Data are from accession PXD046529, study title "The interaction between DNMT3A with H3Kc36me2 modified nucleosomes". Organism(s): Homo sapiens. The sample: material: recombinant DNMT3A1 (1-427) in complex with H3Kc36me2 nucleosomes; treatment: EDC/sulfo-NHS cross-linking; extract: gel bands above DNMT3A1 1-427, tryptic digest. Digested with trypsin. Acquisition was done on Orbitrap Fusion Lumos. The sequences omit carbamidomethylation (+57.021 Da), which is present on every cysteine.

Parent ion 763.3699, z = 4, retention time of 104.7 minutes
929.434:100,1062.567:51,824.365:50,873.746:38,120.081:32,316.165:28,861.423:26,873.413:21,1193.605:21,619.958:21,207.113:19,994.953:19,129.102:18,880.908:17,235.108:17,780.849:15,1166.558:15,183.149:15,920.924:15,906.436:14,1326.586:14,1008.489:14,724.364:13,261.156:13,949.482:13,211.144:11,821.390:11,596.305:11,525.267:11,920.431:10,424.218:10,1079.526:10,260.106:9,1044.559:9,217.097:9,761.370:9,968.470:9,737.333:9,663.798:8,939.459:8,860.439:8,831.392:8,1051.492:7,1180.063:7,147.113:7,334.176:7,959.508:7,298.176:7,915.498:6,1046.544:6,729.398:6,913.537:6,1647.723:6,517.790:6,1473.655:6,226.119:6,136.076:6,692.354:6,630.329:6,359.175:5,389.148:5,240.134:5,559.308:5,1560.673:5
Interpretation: FSVVCVEKLMPLSSFCSAFHQATYNK
Match confidence: very high
Modifications: only the fixed ones
Chemical formula: C137H208N34O39S3
Matched intensity: 90%
Bonds covered: 24 of 25
Protein's organism: Homo sapiens
Order taken from the database: C5-V6
Peak assignments: 147.113 is y1 +K; 261.156 is y2 +N; 424.218 is y3 +Y; 525.267 is y4 +T; 596.305 is y5 +A; 724.364 is y6 +Q; 861.423 is y7 +H; 1008.489 is y8 +F; 1079.526 is y9 +A; 1166.558 is y10 +S; 1326.586 is y11 +C; 663.798 is y11²⁺; 1473.655 is y12 +F; 737.333 is y12²⁺; 780.849 is y13²⁺ +S; 1647.723 is y14 +S; 824.365 is y14²⁺; 880.908 is y15²⁺ +L; 929.434 is y16²⁺ +P; 619.958 is y16³⁺; 994.953 is y17²⁺ +M; 1051.492 is y18²⁺ +L; 1180.063 is y20²⁺ +EK; 873.413 is y22³⁺ +CV; 906.436 is y23³⁺ +V; 939.459 is y24³⁺ +V; 968.470 is y25³⁺ +S; 235.108 is b2 +FS; 334.176 is b3 +V; 821.390 is b7; 949.482 is b8 +K; 1062.567 is b9 +L; 1193.605 is b10 +M; 129.102 is y1-H2O; 920.431 is y16-H2O²⁺; 920.924 is y16-NH3²⁺; 217.097 is b2-H2O; 316.165 is b3-H2O; 1044.559 is b9-H2O; 207.113 is a2; 183.149 is int(PL-CO); 211.144 is int(PL); 260.106 is int(VC); 298.176 is int(PLS); 359.175 is int(VVC); 389.148 is int(CVE); 120.081 is imm(F); 136.076 is imm(Y); 873.746 is y22³⁺ M+1